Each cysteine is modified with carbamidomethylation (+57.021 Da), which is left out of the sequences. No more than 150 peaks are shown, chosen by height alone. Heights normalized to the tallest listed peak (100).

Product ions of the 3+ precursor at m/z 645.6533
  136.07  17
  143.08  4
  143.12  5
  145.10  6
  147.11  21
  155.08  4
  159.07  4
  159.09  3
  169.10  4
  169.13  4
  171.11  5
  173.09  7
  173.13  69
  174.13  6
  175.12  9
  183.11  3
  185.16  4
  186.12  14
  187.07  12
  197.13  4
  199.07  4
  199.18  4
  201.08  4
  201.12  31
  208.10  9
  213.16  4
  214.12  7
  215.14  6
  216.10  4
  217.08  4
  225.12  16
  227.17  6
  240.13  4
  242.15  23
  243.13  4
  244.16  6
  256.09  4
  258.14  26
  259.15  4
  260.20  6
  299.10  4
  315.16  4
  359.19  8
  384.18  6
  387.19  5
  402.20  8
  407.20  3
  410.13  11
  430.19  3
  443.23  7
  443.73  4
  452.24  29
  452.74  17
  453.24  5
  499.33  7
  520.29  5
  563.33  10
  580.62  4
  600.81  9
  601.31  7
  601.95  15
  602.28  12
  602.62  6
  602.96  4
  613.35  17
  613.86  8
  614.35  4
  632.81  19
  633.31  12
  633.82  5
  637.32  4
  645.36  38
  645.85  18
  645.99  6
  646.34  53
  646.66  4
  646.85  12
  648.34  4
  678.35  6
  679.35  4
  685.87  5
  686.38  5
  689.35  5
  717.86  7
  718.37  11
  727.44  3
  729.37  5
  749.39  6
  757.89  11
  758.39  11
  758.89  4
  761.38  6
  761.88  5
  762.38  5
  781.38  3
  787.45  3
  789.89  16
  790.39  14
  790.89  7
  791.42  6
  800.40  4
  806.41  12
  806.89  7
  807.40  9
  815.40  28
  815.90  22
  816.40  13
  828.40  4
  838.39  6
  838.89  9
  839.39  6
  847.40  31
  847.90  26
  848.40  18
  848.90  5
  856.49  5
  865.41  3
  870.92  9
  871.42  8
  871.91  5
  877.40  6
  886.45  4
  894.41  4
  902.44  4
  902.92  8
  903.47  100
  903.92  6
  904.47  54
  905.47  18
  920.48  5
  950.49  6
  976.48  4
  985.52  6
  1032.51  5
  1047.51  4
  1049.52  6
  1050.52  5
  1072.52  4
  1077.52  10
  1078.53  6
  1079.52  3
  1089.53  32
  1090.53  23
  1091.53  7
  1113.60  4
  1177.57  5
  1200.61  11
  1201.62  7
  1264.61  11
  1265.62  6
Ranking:
#1 IQDGSGLSQEEIDRM[Oxidation]IK (confidence 99%)
Modifications: oxidation on M15
Theoretical neutral mass: 1933.9415 Da
Error: -1.8 ppm
Explained intensity: 49%
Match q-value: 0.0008
Observed mass: 1933.938 Da
Interpreted peaks:
y1 +K	147.11
y2 +I	260.20
y4 +RM[Oxidation]	563.33
y5 +D	678.35
y7 +EI	920.48
y8 +E	1049.52
y10 +SQ	1264.61
y10²⁺	632.81
y11²⁺ +L	689.35
y12²⁺ +G	717.86
y13²⁺ +S	761.38
y14²⁺ +G	789.89
y15²⁺ +D	847.40
b2 +IQ	242.15
b15²⁺	838.39
y4-CH4SO	499.33
y7-CH4SO	856.49
y7-NH3	903.47
y7-NH3²⁺	452.24
y8-CH4SO	985.52
y10-CH4SO	1200.61
y10-CH4SO²⁺	600.81
y12-CH4SO²⁺	685.87
y14-CH4SO²⁺	757.89
y14-NH3²⁺	781.38
y15-CH4SO²⁺	815.40
y15-NH3²⁺	838.89
y16-NH3²⁺	902.92
b2-NH3	225.12
int. SGL-H2O	240.13
int. SGL	258.14
int. GSGL	315.16
int. SGL+i	259.15
y7-NH3²⁺+i	452.74
y7-NH3²⁺+2i	453.24
y10²⁺+i	633.31
y10²⁺+2i	633.82
y5+i	679.35
y12²⁺+i	718.37
y14-CH4SO²⁺+i	758.39
y14-CH4SO²⁺+2i	758.89
y13²⁺+i	761.88
y13²⁺+2i	762.38
y14²⁺+i	790.39
y14²⁺+2i	790.89
y15-CH4SO²⁺+i	815.90
y15-CH4SO²⁺+2i	816.40
y15-NH3²⁺+i	839.39
y15²⁺+i	847.90
y15²⁺+2i	848.40
y15²⁺+3i	848.90
y7-NH3+i	904.47
y7-NH3+2i	905.47
y8+i	1050.52
y10-CH4SO+i	1201.62
y10+i	1265.62

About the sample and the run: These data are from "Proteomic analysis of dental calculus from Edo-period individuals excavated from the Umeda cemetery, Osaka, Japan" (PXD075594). Recorded for this sample: organism: Homo sapiens; material: dental calculus (archaeological). The protein sample was treated with trypsin for digestion. Instrument: Q Exactive Plus; fragmentation: HCD.